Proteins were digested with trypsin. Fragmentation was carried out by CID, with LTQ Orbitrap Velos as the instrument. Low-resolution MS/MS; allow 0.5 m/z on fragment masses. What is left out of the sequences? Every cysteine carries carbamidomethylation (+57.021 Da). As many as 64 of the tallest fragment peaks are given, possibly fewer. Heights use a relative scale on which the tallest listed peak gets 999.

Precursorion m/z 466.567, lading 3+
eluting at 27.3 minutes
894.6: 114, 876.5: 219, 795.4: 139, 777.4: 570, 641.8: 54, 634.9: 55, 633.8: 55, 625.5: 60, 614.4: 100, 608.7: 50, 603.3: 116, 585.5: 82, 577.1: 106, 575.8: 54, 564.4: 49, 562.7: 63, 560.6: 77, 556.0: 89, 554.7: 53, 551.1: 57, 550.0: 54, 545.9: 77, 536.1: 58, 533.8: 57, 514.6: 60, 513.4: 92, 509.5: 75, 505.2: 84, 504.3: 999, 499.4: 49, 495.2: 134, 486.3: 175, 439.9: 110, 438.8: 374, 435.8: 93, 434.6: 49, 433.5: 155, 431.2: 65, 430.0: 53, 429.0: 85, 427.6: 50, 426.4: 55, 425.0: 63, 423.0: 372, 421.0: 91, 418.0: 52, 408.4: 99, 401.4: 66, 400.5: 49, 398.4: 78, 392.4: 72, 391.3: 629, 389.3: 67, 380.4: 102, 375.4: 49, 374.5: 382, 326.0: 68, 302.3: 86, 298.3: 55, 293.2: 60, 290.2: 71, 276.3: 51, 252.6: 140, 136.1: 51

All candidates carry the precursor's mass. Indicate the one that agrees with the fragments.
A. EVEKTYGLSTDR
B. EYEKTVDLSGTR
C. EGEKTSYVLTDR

(C)
The b and y ion matches total 8 for A, 9 for B and 12 for C.

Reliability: 0.99
Ion assignments: 290.2 [y2] | 391.3 [y3] | 504.3 [y4] | 252.6 [y4++] | 302.3 [y5++] | 795.4 [b7] | 894.6 [b8] | 486.3 [y4-H2O] | 298.3 [b3-H2O] | 614.4 [b6-H2O] | 777.4 [b7-H2O] | 876.5 [b8-H2O] | 438.8 [b8-H2O++] | 603.3 [y5 or b11-H2O++] | 136.1 [imm Y] | 392.4 [y3 isotope] | 505.2 [y4 isotope]